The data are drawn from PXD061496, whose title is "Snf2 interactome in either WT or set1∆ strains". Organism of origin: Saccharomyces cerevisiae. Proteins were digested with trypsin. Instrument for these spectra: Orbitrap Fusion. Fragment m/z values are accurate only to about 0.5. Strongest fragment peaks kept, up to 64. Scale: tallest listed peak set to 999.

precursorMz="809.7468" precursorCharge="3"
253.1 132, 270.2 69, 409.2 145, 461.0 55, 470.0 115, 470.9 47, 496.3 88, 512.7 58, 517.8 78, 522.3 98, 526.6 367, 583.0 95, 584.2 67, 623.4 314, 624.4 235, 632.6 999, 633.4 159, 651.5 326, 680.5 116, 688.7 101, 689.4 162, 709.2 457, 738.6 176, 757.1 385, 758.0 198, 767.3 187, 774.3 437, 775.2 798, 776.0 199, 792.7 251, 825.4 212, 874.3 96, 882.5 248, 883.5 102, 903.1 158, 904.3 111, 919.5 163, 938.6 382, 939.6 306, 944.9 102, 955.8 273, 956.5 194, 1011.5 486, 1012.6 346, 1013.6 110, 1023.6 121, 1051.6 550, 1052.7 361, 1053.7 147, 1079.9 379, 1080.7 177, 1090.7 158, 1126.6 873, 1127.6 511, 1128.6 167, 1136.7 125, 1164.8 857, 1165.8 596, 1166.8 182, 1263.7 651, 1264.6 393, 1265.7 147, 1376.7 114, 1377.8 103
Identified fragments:
409.2	y(3)
522.3	y(4)
623.4	y(5)
738.6	y(6)
825.4	y(7)
1011.5	y(8)
1126.6	y(9)
1263.7	y(10)
632.6	y(10)++
1376.7	y(11)
688.7	y(11)++
1079.9	y(18)++
270.2	b(2)
496.3	b(4)
938.6	b(8)
470.0	b(8)++
1051.6	b(9)
526.6	b(9)++
1164.8	b(10)
583.0	b(10)++
651.5	b(11)++
709.2	b(12)++
903.1	b(15)++
461.0	b(8)-H2O++
1012.6	y(8) 13C
1052.7	b(9) 13C
1127.6	y(9) 13C
1165.8	b(10) 13C
1264.6	y(10) 13C
1377.8	y(11) 13C
Peptide matches:
  LRPEQLSNIIHDE(cam)SDTISFR [0.65]
  LRPEQLSNIIHDESD(cam)TISFR [0.05]
The peaks do not settle the modification site.